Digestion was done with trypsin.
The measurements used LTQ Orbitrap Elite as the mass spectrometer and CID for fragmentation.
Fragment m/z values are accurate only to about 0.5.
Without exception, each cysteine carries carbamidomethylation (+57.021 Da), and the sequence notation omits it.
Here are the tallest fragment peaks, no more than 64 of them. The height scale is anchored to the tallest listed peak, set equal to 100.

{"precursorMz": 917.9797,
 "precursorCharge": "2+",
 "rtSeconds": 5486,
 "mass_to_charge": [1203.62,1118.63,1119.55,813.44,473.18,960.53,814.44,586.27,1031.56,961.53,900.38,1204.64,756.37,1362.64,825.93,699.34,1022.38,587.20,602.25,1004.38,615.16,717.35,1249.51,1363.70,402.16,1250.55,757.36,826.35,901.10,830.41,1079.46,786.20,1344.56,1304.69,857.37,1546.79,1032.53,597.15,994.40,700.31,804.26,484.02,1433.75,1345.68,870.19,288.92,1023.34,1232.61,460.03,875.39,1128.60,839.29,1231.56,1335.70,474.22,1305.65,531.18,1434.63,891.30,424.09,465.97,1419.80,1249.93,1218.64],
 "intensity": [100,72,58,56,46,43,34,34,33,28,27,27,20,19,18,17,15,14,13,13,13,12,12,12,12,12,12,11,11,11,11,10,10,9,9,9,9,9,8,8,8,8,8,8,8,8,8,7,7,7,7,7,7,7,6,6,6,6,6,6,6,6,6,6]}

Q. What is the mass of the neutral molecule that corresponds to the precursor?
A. Using (m/z − 1.00728) × 2, the mass is 1833.945 Da.

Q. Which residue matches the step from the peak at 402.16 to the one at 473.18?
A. The gap equals 71.02 and corresponds to alanine (A), which has a residue mass of 71.04.

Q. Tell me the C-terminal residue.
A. R (arginine).

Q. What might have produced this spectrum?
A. ALACDSVSAFGGIIALNR, probability 0.99

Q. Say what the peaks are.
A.
- 1118.63: y11
- 1119.55: y11 iso1
- 813.44: y8
- 473.18: y4
- 960.53: y9
- 814.44: y8 iso1
- 586.27: y5
- 1031.56: y10
- 961.53: y9 iso1
- 756.37: y7
- 1362.64: b14
- 825.93: y16++
- 699.34: y6
- 1022.38: b10
- 587.20: y5 iso1
- 1004.38: b10-H2O
- 717.35: b7
- 1249.51: b13
- 1363.70: b14 iso1
- 402.16: y3
- 757.36: y7 iso1
- 1079.46: b11
- 786.20: b8-H2O
- 1344.56: b14-H2O
- 1304.69: y13
- 857.37: b9-H2O
- 1546.79: b16
- 1032.53: y10 iso1
- 994.40: a10
- 700.31: y6 iso1
- 804.26: b8
- 1433.75: b15
- 1345.68: b14-H2O iso1
- 1023.34: b10 iso1
- 875.39: b9
- 1231.56: b13-H2O
- 474.22: y4 iso1
- 1305.65: y13 iso1
- 531.18: b5
- 1434.63: b15 iso1
- 1419.80: y14

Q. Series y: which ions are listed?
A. y3, y4, y5, y6, y7, y8, y9, y10, y11, y13, y14 and y16.

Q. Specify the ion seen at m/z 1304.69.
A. It is y13 at m/z 1304.69: the last 13 residues (SVSAFGGIIALNR), charge 1+.

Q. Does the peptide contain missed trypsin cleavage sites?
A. None present.

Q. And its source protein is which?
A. Bifunctional purine biosynthesis protein PurH (purH, B5ZV31, Rhizobium leguminosarum), residues 309 to 326 (other genes whose proteins hold it: 1).